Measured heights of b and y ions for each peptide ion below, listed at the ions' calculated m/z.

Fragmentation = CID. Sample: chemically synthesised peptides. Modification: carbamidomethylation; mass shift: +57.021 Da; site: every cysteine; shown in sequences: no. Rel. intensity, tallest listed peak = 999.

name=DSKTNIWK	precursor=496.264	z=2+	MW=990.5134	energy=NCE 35
MZ & I(rel) & assignment \\
147.113 & 16 & y1 \\
203.066 & 10 & b2 \\
330.172 & 1 & b6 2+ \\
331.161 & 9 & b3 \\
331.187 & 9 & y5 2+ \\
333.192 & 93 & y2 \\
395.235 & 176 & y6 2+ \\
423.211 & 6 & b7 2+ \\
432.209 & 17 & b4 \\
438.751 & 999 & y7 2+ \\
446.276 & 15 & y3 \\
546.252 & 9 & b5 \\
560.319 & 49 & y4 \\
659.336 & 71 & b6 \\
661.367 & 249 & y5 \\
789.462 & 50 & y6 \\
845.415 & 73 & b7 \\
876.494 & 4 & y7 \\
END

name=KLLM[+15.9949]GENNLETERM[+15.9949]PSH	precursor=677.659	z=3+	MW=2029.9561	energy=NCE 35
MZ & I(rel) & assignment \\
242.186 & 25 & b2 \\
243.109 & 25 & y2 \\
244.102 & 6 & y4 2+ \\
280.167 & 3 & b5 2+ \\
322.153 & 81 & y5 2+ \\
340.162 & 106 & y3 \\
344.689 & 5 & b6 2+ \\
355.270 & 42 & b3 \\
386.674 & 9 & y6 2+ \\
401.710 & 8 & b7 2+ \\
437.198 & 121 & y7 2+ \\
458.731 & 102 & b8 2+ \\
487.197 & 26 & y4 \\
501.719 & 67 & y8 2+ \\
502.306 & 70 & b4 \\
515.273 & 74 & b9 2+ \\
558.261 & 54 & y9 2+ \\
559.327 & 38 & b5 \\
579.795 & 53 & b10 2+ \\
615.283 & 27 & y10 2+ \\
630.319 & 30 & b11 2+ \\
643.298 & 97 & y5 \\
688.370 & 41 & b6 \\
694.840 & 6 & b12 2+ \\
736.825 & 33 & y12 2+ \\
765.336 & 274 & y13 2+ \\
772.341 & 158 & y6 \\
772.891 & 158 & b13 2+ \\
802.413 & 46 & b7 \\
838.854 & 268 & y14 2+ \\
846.408 & 389 & b14 2+ \\
873.388 & 261 & y7 \\
895.396 & 492 & y15 2+ \\
916.456 & 244 & b8 \\
938.451 & 999 & b16 2+ \\
951.938 & 430 & y16 2+ \\
1002.431 & 163 & y8 \\
1029.540 & 57 & b9 \\
1115.515 & 13 & y9 \\
1158.582 & 50 & b10 \\
1229.558 & 4 & y10 \\
1259.630 & 4 & b11 \\
1343.601 & 5 & y11 \\
1388.673 & 26 & b12 \\
1472.643 & 1 & y12 \\
1529.665 & 2 & y13 \\
1544.774 & 1 & b13 \\
1691.809 & 1 & b14 \\
END

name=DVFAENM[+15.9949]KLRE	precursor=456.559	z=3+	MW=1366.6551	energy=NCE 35
MZ & I(rel) & assignment \\
148.060 & 8 & y1 \\
209.126 & 1 & y3 2+ \\
215.103 & 145 & b2 \\
273.174 & 1 & y4 2+ \\
304.162 & 2 & y2 \\
362.171 & 27 & b3 \\
403.713 & 12 & y6 2+ \\
417.246 & 2 & y3 \\
433.208 & 14 & b4 \\
468.234 & 28 & y7 2+ \\
476.216 & 1 & b8 2+ \\
503.753 & 226 & y8 2+ \\
545.341 & 11 & y4 \\
562.251 & 4 & b5 \\
577.287 & 999 & y9 2+ \\
610.808 & 13 & b10 2+ \\
626.821 & 3 & y10 2+ \\
676.294 & 1 & b6 \\
692.376 & 1 & y5 \\
806.419 & 1 & y6 \\
823.329 & 1 & b7 \\
1006.499 & 1 & y8 \\
END

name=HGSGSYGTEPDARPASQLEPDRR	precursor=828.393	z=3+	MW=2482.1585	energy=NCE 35
MZ & I(rel) & assignment \\
272.154 & 21 & y4 2+ \\
282.120 & 12 & b3 \\
295.122 & 10 & b6 2+ \\
331.220 & 137 & y2 \\
339.141 & 27 & b4 \\
374.156 & 7 & b8 2+ \\
393.217 & 7 & y6 2+ \\
426.173 & 92 & b5 \\
446.247 & 18 & y3 \\
457.246 & 11 & y7 2+ \\
487.204 & 8 & b10 2+ \\
536.281 & 23 & y9 2+ \\
543.300 & 71 & y4 \\
580.236 & 19 & b12 2+ \\
589.237 & 50 & b6 \\
646.258 & 35 & b7 \\
658.287 & 54 & b13 2+ \\
672.342 & 44 & y5 \\
698.376 & 671 & y12 2+ \\
742.332 & 60 & b15 2+ \\
747.306 & 72 & b8 \\
755.890 & 66 & y13 2+ \\
785.426 & 88 & y6 \\
849.877 & 25 & b17 2+ \\
868.937 & 24 & y15 2+ \\
876.348 & 263 & b9 \\
906.419 & 45 & b18 2+ \\
919.461 & 45 & y16 2+ \\
947.972 & 73 & y17 2+ \\
970.940 & 397 & b19 2+ \\
973.401 & 50 & b10 \\
1000.517 & 15 & y8 \\
1019.467 & 5 & b20 2+ \\
1029.504 & 56 & y18 2+ \\
1071.554 & 91 & y9 \\
1076.980 & 668 & b21 2+ \\
1088.428 & 999 & b11 \\
1101.530 & 126 & y20 2+ \\
1145.046 & 287 & y21 2+ \\
1155.031 & 680 & b22 2+ \\
1159.465 & 39 & b12 \\
1168.607 & 37 & y10 \\
1173.557 & 200 & y22 2+ \\
1315.566 & 27 & b13 \\
1324.708 & 3 & y11 \\
1395.745 & 10 & y12 \\
1412.619 & 19 & b14 \\
1483.656 & 5 & b15 \\
1940.873 & 4 & b19 \\
END

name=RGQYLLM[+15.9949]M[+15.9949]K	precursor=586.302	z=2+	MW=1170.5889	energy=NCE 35
MZ & I(rel) & assignment \\
214.130 & 1 & b2 \\
253.130 & 1 & b4 2+ \\
294.148 & 7 & y2 \\
309.672 & 1 & b5 2+ \\
334.180 & 1 & y5 2+ \\
342.188 & 1 & b3 \\
366.214 & 2 & b6 2+ \\
415.711 & 1 & y6 2+ \\
439.731 & 4 & b7 2+ \\
441.184 & 7 & y3 \\
479.740 & 1 & y7 2+ \\
505.252 & 7 & b4 \\
513.249 & 6 & b8 2+ \\
554.268 & 999 & y4 \\
618.336 & 14 & b5 \\
667.352 & 3 & y5 \\
731.420 & 25 & b6 \\
830.415 & 2 & y6 \\
878.455 & 23 & b7 \\
958.474 & 1 & y7 \\
1015.495 & 3 & y8 \\
1025.491 & 7 & b8 \\
END

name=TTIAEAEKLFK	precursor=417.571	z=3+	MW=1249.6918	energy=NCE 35
MZ & I(rel) & assignment \\
147.113 & 13 & y1 \\
147.594 & 13 & y2 2+ \\
203.103 & 490 & b2 \\
204.136 & 44 & y3 2+ \\
268.184 & 16 & y4 2+ \\
294.181 & 14 & y2 \\
316.187 & 18 & b3 \\
332.705 & 10 & y5 2+ \\
407.265 & 22 & y3 \\
422.724 & 1 & b8 2+ \\
432.745 & 72 & y7 2+ \\
468.263 & 999 & y8 2+ \\
479.266 & 6 & b9 2+ \\
516.266 & 20 & b5 \\
535.360 & 26 & y4 \\
552.800 & 29 & b10 2+ \\
575.329 & 409 & y10 2+ \\
587.304 & 4 & b6 \\
664.403 & 14 & y5 \\
716.346 & 2 & b7 \\
735.440 & 19 & y6 \\
844.441 & 2 & b8 \\
864.483 & 23 & y7 \\
935.520 & 13 & y8 \\
957.525 & 2 & b9 \\
END

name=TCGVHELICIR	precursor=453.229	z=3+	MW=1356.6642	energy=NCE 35
MZ & I(rel) & assignment \\
175.119 & 13 & y1 \\
224.620 & 6 & y3 2+ \\
262.086 & 95 & b2 \\
278.121 & 21 & b5 2+ \\
281.163 & 21 & y4 2+ \\
288.203 & 24 & y2 \\
319.107 & 8 & b3 \\
337.705 & 8 & y5 2+ \\
342.642 & 95 & b6 2+ \\
399.184 & 72 & b7 2+ \\
402.226 & 18 & y6 2+ \\
418.175 & 24 & b4 \\
448.234 & 130 & y3 \\
470.755 & 111 & y7 2+ \\
520.289 & 33 & y8 2+ \\
535.742 & 10 & b9 2+ \\
548.800 & 999 & y9 2+ \\
555.234 & 60 & b5 \\
561.318 & 204 & y4 \\
628.816 & 292 & y10 2+ \\
674.402 & 60 & y5 \\
684.277 & 12 & b6 \\
797.361 & 27 & b7 \\
803.444 & 33 & y6 \\
910.445 & 6 & b8 \\
940.503 & 2 & y7 \\
1070.476 & 1 & b9 \\
END

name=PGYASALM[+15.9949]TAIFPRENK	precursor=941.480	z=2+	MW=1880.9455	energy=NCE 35
MZ & I(rel) & assignment \\
318.145 & 61 & b3 \\
389.182 & 115 & b4 \\
390.198 & 15 & y3 \\
476.214 & 52 & b5 \\
538.298 & 16 & y9 2+ \\
546.299 & 91 & y4 \\
547.251 & 139 & b6 \\
643.352 & 949 & y5 \\
660.335 & 215 & b7 \\
668.358 & 71 & y11 2+ \\
703.877 & 15 & y12 2+ \\
746.884 & 40 & b14 2+ \\
782.911 & 103 & y14 2+ \\
790.421 & 999 & y6 \\
807.371 & 126 & b8 \\
811.406 & 157 & b15 2+ \\
864.443 & 167 & y15 2+ \\
903.505 & 470 & y7 \\
908.418 & 380 & b9 \\
974.542 & 259 & y8 \\
979.455 & 135 & b10 \\
1075.589 & 463 & y9 \\
1092.539 & 456 & b11 \\
1222.625 & 320 & y10 \\
1239.608 & 376 & b12 \\
1335.709 & 245 & y11 \\
1336.661 & 116 & b13 \\
1406.746 & 146 & y12 \\
1492.762 & 40 & b14 \\
1493.778 & 134 & y13 \\
1564.815 & 46 & y14 \\
1621.804 & 51 & b15 \\
1735.847 & 31 & b16 \\
END

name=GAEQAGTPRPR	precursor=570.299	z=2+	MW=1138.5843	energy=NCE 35
MZ & I(rel) & assignment \\
175.119 & 122 & y1 \\
258.108 & 209 & b3 \\
272.172 & 575 & y2 \\
313.690 & 43 & y5 2+ \\
386.167 & 97 & b4 \\
441.749 & 999 & y8 2+ \\
457.204 & 223 & b5 \\
483.244 & 180 & b10 2+ \\
506.270 & 406 & y9 2+ \\
514.226 & 100 & b6 \\
525.326 & 943 & y4 \\
541.789 & 293 & y10 2+ \\
615.273 & 111 & b7 \\
626.373 & 197 & y5 \\
683.395 & 580 & y6 \\
712.326 & 103 & b8 \\
754.432 & 322 & y7 \\
868.427 & 509 & b9 \\
965.480 & 206 & b10 \\
1011.533 & 28 & y9 \\
END

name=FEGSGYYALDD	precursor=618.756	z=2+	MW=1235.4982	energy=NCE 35
MZ & I(rel) & assignment \\
249.072 & 235 & y2 \\
277.118 & 69 & b2 \\
334.140 & 45 & b3 \\
362.156 & 94 & y3 \\
421.172 & 22 & b4 \\
433.193 & 108 & y4 \\
478.193 & 64 & b5 \\
596.256 & 999 & y5 \\
641.257 & 397 & b6 \\
759.320 & 9 & y6 \\
804.320 & 146 & b7 \\
875.357 & 156 & b8 \\
903.373 & 23 & y8 \\
960.395 & 28 & y9 \\
988.441 & 434 & b9 \\
1089.437 & 14 & y10 \\
1103.468 & 170 & b10 \\
END

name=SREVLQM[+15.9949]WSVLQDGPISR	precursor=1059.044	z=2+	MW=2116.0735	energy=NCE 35
MZ & I(rel) & assignment \\
373.183 & 6 & b3 \\
375.235 & 5 & y3 \\
472.251 & 14 & b4 \\
472.288 & 14 & y4 \\
529.309 & 999 & y5 \\
536.293 & 2 & y10 2+ \\
585.336 & 10 & b5 \\
629.333 & 10 & y11 2+ \\
644.336 & 23 & y6 \\
673.350 & 9 & b11 2+ \\
713.394 & 13 & b6 \\
737.380 & 2 & b12 2+ \\
766.880 & 5 & y13 2+ \\
772.395 & 24 & y7 \\
794.893 & 5 & b13 2+ \\
860.429 & 15 & b7 \\
885.479 & 37 & y8 \\
928.472 & 66 & b16 2+ \\
937.477 & 40 & y16 2+ \\
971.988 & 23 & b17 2+ \\
984.547 & 107 & y9 \\
1015.528 & 55 & y17 2+ \\
1046.509 & 11 & b8 \\
1071.579 & 10 & y10 \\
1232.609 & 22 & b10 \\
1257.659 & 22 & y11 \\
1345.693 & 17 & b11 \\
1404.694 & 21 & y12 \\
1473.752 & 28 & b12 \\
1532.753 & 9 & y13 \\
1588.779 & 637 & b13 \\
1645.800 & 10 & b14 \\
1645.837 & 10 & y14 \\
1744.905 & 3 & y15 \\
1855.937 & 8 & b16 \\
1873.948 & 10 & y16 \\
1942.969 & 10 & b17 \\
END

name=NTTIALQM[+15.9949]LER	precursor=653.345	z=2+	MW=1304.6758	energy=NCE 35
MZ & I(rel) & assignment \\
216.098 & 94 & b2 \\
304.162 & 163 & y2 \\
317.146 & 43 & b3 \\
403.215 & 4 & y6 2+ \\
417.246 & 87 & y3 \\
430.230 & 95 & b4 \\
438.734 & 16 & y7 2+ \\
495.276 & 17 & y8 2+ \\
501.267 & 99 & b5 \\
545.800 & 116 & y9 2+ \\
564.281 & 190 & y4 \\
596.324 & 162 & y10 2+ \\
614.351 & 131 & b6 \\
692.340 & 417 & y5 \\
742.409 & 65 & b7 \\
805.424 & 346 & y6 \\
876.461 & 999 & y7 \\
889.445 & 56 & b8 \\
989.545 & 274 & y8 \\
1002.529 & 157 & b9 \\
1090.593 & 204 & y9 \\
1131.571 & 183 & b10 \\
END

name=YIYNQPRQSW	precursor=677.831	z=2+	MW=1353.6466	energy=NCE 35
MZ & I(rel) & assignment \\
205.097 & 65 & y1 \\
277.155 & 403 & b2 \\
292.129 & 142 & y2 \\
337.174 & 10 & y5 2+ \\
401.204 & 27 & y6 2+ \\
420.188 & 66 & y3 \\
440.218 & 161 & b3 \\
458.225 & 17 & y7 2+ \\
468.240 & 23 & b7 2+ \\
532.270 & 82 & b8 2+ \\
539.757 & 999 & y8 2+ \\
554.261 & 160 & b4 \\
575.786 & 379 & b9 2+ \\
576.289 & 236 & y4 \\
596.299 & 115 & y9 2+ \\
673.342 & 478 & y5 \\
682.320 & 35 & b5 \\
779.372 & 36 & b6 \\
801.400 & 381 & y6 \\
915.443 & 520 & y7 \\
935.473 & 78 & b7 \\
1063.532 & 147 & b8 \\
1078.506 & 983 & y8 \\
1150.564 & 141 & b9 \\
1191.591 & 16 & y9 \\
END